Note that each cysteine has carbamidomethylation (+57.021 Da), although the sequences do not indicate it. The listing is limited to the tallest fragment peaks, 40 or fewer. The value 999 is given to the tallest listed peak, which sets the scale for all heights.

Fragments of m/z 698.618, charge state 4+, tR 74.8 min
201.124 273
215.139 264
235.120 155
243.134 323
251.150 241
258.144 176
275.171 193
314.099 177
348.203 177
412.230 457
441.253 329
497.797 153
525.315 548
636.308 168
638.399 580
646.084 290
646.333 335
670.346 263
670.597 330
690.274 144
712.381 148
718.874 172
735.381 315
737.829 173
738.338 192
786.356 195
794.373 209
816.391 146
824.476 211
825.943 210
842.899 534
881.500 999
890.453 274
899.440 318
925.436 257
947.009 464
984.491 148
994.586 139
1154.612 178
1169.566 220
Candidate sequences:
* IPHLYEGDLMKEEELLGWLLHQK (99%)
Formula: C129H199N31O36S | Calculated mass: 2790.4415 Da | Cleavages seen: 13 of 22 | Protein match: Thioredoxin domain-containing protein (PSYICH_LOCUS13822, A0A9P0DBS1) | Precursor neutral mass: 2790.443 Da | Residues whose order the peaks leave open: L4-D8, L9-M10, K11-E14, Q22-K23
Explained peaks:
- y2, 275.171
- y3, 412.230
- y4, 525.315
- y5, 638.399
- y6, 824.476
- y7, 881.500
- y7++, 441.253
- y8, 994.586
- y8++, 497.797
- y21++++, 646.084
- y22++++, 670.346
- b3, 348.203
- b8, 925.436
- b10, 1169.566
- b14++, 842.899
- b15++, 899.440
- b17++, 984.491
- y2-NH3, 258.144
- b6-H2O, 735.381
- internal EL-CO, 215.139
- internal PH, 235.120
- internal EL, 243.134
- internal HL, 251.150
- y21++++ isotope, 646.333
- y22++++ isotope, 670.597

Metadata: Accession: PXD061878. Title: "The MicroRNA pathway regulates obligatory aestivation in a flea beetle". The sample was obtained from Psylliodes chrysocephalus. Protease used: trypsin. Measured on Q Exactive (HCD).